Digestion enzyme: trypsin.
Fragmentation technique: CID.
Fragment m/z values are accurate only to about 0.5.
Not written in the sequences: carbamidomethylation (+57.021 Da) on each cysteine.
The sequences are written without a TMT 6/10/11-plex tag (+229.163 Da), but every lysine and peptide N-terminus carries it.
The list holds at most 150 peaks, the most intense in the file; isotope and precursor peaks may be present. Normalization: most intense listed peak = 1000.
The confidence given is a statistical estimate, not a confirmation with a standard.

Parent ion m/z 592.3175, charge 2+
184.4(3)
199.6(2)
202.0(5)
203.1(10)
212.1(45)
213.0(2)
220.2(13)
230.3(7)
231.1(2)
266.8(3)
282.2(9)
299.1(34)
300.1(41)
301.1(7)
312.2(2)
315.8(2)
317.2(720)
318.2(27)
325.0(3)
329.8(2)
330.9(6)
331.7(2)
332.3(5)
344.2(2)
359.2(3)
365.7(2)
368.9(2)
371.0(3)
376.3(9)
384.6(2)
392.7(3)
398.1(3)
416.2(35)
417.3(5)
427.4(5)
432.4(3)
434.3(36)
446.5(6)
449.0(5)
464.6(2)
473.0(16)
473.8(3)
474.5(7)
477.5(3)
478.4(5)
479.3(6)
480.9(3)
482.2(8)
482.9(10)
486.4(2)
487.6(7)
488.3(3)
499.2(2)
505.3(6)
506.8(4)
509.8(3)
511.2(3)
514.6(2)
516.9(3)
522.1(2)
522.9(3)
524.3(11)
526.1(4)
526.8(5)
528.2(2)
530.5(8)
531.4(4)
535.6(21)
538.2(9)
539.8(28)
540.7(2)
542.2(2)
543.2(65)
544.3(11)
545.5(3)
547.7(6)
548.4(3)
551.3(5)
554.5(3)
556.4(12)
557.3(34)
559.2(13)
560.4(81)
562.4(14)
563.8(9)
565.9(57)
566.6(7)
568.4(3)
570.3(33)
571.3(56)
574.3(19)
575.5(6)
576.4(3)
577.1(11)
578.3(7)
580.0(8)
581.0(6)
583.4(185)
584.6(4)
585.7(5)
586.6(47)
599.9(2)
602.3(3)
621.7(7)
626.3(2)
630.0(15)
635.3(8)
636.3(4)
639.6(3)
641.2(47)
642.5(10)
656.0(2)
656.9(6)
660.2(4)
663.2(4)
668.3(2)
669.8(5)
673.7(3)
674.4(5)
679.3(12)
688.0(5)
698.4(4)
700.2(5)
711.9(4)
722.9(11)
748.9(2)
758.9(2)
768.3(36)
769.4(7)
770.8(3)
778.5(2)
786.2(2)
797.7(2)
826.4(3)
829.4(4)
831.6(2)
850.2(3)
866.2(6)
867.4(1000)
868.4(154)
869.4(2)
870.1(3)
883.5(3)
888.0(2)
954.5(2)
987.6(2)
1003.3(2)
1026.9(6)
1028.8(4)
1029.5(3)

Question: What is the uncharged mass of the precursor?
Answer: Taking the proton mass 1.00728 off the m/z and then multiplying by 2 gives 1182.620 Da.

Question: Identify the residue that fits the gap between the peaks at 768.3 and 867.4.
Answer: Gap: 99.1 | Match: valine (V) | Residue mass: 99.1

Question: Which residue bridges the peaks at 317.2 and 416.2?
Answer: The observed gap, 99.0, agrees with the residue mass of valine (V), 99.1.

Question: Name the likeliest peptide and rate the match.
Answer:
1. ANQPQVPNS (prob. 99%)

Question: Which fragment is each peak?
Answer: y3-H2O at 299.1, y3-NH3 at 300.1, y3 at 317.2, y4 at 416.2, y4 M+1 at 417.3, b3 at 543.2, b3 M+1 at 544.3, prec-H2O^2+ at 583.4, y6 at 641.2, b5 at 768.3, b5 M+1 at 769.4, b6 at 867.4, b6 M+1 at 868.4